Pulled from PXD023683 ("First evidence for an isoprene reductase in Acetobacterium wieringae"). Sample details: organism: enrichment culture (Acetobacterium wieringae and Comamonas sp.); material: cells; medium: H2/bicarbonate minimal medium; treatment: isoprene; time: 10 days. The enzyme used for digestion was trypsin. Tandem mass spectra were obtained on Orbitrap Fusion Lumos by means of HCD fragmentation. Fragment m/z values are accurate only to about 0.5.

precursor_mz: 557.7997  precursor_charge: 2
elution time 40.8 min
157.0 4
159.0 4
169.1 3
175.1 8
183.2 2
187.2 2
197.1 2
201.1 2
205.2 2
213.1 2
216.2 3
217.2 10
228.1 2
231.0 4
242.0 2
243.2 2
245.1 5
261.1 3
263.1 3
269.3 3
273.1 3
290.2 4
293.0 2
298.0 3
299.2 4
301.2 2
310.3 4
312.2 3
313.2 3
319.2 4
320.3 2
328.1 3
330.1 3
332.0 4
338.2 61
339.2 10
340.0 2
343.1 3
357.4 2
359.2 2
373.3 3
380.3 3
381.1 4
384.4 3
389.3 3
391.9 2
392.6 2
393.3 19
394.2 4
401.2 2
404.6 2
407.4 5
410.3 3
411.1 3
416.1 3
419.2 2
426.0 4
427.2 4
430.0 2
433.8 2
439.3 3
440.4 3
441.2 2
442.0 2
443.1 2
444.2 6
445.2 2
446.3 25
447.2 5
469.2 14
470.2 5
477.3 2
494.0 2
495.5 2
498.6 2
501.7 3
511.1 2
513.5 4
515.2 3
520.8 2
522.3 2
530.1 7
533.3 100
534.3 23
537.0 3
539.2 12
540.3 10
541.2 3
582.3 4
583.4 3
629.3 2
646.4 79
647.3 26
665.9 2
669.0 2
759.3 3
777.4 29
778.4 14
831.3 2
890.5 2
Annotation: 175.1 y1 | 290.2 y2 | 389.3 y3 | 446.3 y4 | 533.3 y5 | 646.4 y6 | 777.4 y7 | 890.5 y8 | 338.2 b3 | 469.2 b4 | 582.3 b5 | 273.1 y2-NH3 | 515.2 y5-H2O | 629.3 y6-NH3 | 310.3 a3 | 447.2 y4 isotope | 470.2 b4 isotope | 534.3 y5 isotope | 647.3 y6 isotope | 778.4 y7 isotope
Interpretation: [Gln->pyro-Glu]-QILMISGVDR, firm, 99%
Mass error: -0.3 ppm; Share of listed intensity explained: 60%; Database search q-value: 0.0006; Measured neutral mass: 1113.585 Da; Stretches of unproven order: Q1-I2